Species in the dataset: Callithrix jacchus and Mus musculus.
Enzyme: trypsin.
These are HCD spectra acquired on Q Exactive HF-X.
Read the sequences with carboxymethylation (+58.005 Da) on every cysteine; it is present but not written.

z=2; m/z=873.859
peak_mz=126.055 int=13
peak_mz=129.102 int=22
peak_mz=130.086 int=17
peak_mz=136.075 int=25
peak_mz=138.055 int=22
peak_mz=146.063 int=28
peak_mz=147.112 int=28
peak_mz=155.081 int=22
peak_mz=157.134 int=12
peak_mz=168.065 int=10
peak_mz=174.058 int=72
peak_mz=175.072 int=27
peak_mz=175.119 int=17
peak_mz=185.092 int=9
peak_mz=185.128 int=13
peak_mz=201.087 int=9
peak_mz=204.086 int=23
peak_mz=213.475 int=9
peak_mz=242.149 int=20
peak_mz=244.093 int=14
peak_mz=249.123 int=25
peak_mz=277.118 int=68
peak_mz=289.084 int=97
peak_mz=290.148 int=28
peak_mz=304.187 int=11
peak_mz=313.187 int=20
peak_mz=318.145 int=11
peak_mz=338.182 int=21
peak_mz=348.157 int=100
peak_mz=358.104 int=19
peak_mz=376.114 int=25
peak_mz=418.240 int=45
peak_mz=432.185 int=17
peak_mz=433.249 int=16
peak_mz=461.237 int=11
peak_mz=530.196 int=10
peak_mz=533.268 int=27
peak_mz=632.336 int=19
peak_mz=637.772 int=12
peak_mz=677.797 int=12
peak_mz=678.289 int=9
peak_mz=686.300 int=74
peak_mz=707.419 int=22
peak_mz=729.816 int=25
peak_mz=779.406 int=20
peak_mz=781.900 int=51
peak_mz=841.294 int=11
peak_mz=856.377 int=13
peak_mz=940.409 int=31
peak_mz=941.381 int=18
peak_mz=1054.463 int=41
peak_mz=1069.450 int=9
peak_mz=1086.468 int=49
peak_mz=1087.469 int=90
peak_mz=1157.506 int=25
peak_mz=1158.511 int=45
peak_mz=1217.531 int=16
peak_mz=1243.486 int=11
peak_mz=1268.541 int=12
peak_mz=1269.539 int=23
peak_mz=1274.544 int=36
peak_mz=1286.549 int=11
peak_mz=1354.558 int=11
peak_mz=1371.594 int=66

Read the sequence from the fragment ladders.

The precursor sits at m/z 873.859 with charge 2+, so the neutral mass is 1745.703 Da.

y series, reading in from the C-terminus, initial value water plus a proton (19.018):
y1 147.112: +128.094 = K
y3 418.240: +271.128 = perhaps D + R (order unknown)
y4 533.268: +115.028 = D
y5 632.336: +99.068 = V
y6 779.406: +147.070 = F
y7 940.409: +161.003 = C(+58.01)
y8 1054.463: +114.054 = N
y9 1217.531: +163.068 = Y
y10 1274.544: +57.013 = G
y11 1371.594: +97.050 = P
Gap between the last y ion and the whole peptide (MH+): 375.12 = a stretch of undetermined residues

b series | from N-terminus | start H+ (1.007):
b1 174.058: +173.051 = M with the terminal +42.01
b2 289.084: +115.026 = D
b3 376.114: +87.030 = S
b5 530.196: +154.082 = perhaps G + P (order unknown)

Combined: [+42.0106]-MDSPGYNCFVD[gap 271.128]K. These steps give only the mass of each gap.

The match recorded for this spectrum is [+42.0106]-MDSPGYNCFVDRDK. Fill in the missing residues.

271.128: RD, 271.128 by calculation
The whole peptide comes to 1745.703 Da, against 1745.703 measured.

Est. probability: 99%
Peak annotations:
y1: 147.112
y3: 418.240
y4: 533.268
y5: 632.336
y6: 779.406
y7: 940.409
y8: 1054.463
y9: 1217.531
y10: 1274.544
y10(2+): 637.772
y11: 1371.594
y11(2+): 686.300
y12(2+): 729.816
b1: 174.058
b2: 289.084
b3: 376.114
b5: 530.196
y1-H2O: 129.102
y1-NH3: 130.086
y11-NH3: 1354.558
y11-NH3(2+): 677.797
b3-H2O: 358.104
a1: 146.063
PG internal: 155.081
SP internal: 185.092
PGY internal: 318.145
PGYN internal: 432.185
imm Y: 136.075